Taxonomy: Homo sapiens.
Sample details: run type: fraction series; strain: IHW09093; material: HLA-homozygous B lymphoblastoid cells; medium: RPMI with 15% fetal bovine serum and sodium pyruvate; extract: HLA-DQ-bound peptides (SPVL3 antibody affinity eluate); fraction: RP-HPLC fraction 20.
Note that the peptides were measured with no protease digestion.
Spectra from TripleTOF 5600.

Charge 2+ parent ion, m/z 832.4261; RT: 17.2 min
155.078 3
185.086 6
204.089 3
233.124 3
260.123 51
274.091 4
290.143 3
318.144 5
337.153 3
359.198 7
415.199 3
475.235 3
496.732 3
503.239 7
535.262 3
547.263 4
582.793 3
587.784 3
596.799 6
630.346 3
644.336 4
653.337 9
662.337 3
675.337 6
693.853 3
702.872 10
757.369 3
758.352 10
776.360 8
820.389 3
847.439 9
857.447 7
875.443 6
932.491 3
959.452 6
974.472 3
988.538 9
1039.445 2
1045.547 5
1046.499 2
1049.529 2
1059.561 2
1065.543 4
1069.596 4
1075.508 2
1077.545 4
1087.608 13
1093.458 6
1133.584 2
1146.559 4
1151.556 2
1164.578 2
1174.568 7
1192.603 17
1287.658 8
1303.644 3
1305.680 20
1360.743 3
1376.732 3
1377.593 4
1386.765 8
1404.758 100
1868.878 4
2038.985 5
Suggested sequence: GPYPGPGGHTATVLVPSG (secure)
Mods: none | Theoretical neutral mass: 1662.8366 Da | Error: +0.6 ppm | Matched intensity: 64% | Backbone bonds with an ion: 9 of 17 | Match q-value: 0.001 | Protein: Cell death-inducing p53-target protein 1 (CDIP1, Q9H305) | Protein positions: 103-120 | Neutral mass: 1662.838 Da
Annotated peaks:
260.123 y(3)
359.198 y(4)
155.078 b(2)
318.144 b(3)
415.199 b(4)
820.389 b(9)
496.732 b(11)++
547.263 b(12)++
1192.603 b(13)
596.799 b(13)++
1305.680 b(14)
653.337 b(14)++
1404.758 b(15)
702.872 b(15)++
1077.545 y(12)-H2O
974.472 b(11)-H2O
1075.508 b(12)-H2O
1174.568 b(13)-H2O
587.784 b(13)-H2O++
1287.658 b(14)-H2O
644.336 b(14)-H2O++
1386.765 b(15)-H2O
693.853 b(15)-H2O++
290.143 a(3)
1164.578 a(13)
1376.732 a(15)
503.239 int. PGPGGH